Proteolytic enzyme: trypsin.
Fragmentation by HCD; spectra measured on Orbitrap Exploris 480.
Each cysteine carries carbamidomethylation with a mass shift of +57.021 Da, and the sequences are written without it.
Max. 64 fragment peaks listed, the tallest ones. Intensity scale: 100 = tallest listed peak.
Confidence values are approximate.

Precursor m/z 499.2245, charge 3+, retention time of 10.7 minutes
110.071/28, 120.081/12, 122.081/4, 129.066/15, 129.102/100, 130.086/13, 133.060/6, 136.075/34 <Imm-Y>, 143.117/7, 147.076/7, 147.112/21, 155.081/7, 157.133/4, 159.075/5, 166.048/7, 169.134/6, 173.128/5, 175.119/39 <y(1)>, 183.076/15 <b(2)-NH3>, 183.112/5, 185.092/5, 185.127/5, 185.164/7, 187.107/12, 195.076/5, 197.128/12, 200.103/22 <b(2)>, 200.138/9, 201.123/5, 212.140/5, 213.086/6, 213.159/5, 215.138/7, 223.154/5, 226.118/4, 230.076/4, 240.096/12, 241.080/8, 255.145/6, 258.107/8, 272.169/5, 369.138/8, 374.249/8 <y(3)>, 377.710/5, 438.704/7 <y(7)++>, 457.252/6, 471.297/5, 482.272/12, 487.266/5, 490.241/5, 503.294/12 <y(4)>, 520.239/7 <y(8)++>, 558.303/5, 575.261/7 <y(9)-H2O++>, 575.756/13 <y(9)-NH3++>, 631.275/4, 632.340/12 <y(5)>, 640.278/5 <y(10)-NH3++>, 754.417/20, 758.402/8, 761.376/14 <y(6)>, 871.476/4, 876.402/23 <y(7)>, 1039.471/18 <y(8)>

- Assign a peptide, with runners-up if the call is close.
  AQEQYDEEEAKR (99%)

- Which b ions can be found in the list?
  b2.

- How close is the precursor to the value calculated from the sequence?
  Compared with the calculated m/z (499.2268), the error amounts to -4.7 ppm.